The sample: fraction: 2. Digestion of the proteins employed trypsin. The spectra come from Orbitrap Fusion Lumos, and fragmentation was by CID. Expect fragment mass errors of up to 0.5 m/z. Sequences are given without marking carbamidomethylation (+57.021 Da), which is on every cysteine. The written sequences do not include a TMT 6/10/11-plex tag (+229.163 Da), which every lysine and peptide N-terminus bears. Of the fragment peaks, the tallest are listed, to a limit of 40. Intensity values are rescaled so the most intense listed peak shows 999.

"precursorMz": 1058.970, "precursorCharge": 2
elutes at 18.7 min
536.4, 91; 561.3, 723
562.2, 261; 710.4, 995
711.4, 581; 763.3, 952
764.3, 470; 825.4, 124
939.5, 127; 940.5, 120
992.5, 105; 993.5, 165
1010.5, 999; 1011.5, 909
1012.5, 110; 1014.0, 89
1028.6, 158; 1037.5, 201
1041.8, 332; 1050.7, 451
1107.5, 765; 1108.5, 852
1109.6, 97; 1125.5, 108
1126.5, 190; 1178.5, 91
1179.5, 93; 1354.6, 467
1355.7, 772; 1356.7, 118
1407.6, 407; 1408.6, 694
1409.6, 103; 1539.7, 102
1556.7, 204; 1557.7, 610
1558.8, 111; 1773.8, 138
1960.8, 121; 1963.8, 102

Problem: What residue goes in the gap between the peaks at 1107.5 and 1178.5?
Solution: A residue mass of 71.0, that of alanine (A), matches the observed gap of 71.0.

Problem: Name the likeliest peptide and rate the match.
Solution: DTDSDTQDANDSSCK
ID confidence: 99%
Not ruled out: n/a

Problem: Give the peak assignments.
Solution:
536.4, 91 y2+; 561.3, 723 b3+
562.2, 261 b3+ 13C; 710.4, 995 y4+
711.4, 581 y4+ 13C; 763.3, 952 b5+
764.3, 470 b5+ 13C; 825.4, 124 y5+
939.5, 127 y6+; 940.5, 120 unknown
992.5, 105 b7+; 993.5, 165 y7-NH3+
1010.5, 999 y7+; 1011.5, 909 unknown
1012.5, 110 unknown; 1014.0, 89 unknown
1028.6, 158 unknown; 1037.5, 201 unknown
1041.8, 332 unknown; 1050.7, 451 unknown
1107.5, 765 b8+; 1108.5, 852 y8-NH3+
1109.6, 97 y8-NH3+ 13C; 1125.5, 108 y8+
1126.5, 190 unknown; 1178.5, 91 b9+
1179.5, 93 unknown; 1354.6, 467 y10+
1355.7, 772 unknown; 1356.7, 118 unknown
1407.6, 407 b11+; 1408.6, 694 unknown
1409.6, 103 unknown; 1539.7, 102 y12-NH3+
1556.7, 204 y12+; 1557.7, 610 unknown
1558.8, 111 unknown; 1773.8, 138 unknown
1960.8, 121 unknown; 1963.8, 102 unknown

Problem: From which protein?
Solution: Disks large-associated protein 4 (DLGAP4, Q9Y2H0), residues 713 to 727.

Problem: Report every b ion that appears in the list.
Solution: b3, b5, b7, b8, b9 and b11.

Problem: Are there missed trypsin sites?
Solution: No missed sites.